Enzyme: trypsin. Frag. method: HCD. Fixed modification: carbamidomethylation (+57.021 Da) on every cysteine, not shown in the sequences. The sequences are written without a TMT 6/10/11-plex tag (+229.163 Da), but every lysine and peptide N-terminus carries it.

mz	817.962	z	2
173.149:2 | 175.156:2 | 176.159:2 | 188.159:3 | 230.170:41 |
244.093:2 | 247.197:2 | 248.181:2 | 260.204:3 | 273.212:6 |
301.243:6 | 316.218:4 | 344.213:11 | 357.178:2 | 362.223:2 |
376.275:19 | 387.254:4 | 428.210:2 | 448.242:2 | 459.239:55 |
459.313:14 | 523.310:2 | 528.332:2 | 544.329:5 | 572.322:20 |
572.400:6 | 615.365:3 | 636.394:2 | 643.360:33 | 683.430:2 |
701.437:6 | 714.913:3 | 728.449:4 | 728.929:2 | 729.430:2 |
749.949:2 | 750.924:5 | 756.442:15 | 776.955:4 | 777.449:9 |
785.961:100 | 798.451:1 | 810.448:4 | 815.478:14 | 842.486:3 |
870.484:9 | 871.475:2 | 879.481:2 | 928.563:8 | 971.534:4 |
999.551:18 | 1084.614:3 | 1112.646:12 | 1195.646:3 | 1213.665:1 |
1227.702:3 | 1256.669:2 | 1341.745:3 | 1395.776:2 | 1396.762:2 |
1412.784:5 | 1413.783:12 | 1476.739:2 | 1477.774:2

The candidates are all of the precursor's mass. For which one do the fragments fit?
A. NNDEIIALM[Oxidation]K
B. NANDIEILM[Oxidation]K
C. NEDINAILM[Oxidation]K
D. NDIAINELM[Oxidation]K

D - NDIAINELM[Oxidation]K. Matched b and y ions by option: 5 for A, 5 for B, 5 for C and 10 for D.

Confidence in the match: near certain
Explained peaks: 230.170 = intact tag | 316.218 = a1 | 344.213 = b1 | 357.178 = internal-INE | 376.275 = y1 | 428.210 = internal-AINE | 459.239 = b2 | 459.313 = y2-64 | 523.310 = y2 | 544.329 = a3 | 572.322 = b3 | 615.365 = a4 | 636.394 = y3 | 643.360 = b4 | 701.437 = y4-64 | 728.449 = a5 | 756.442 = b5 | 785.961 = p-64^2+ | 815.478 = y5-64 | 842.486 = a6 | 870.484 = b6 | 879.481 = y5 | 928.563 = y6-64 | 1195.646 = b9-64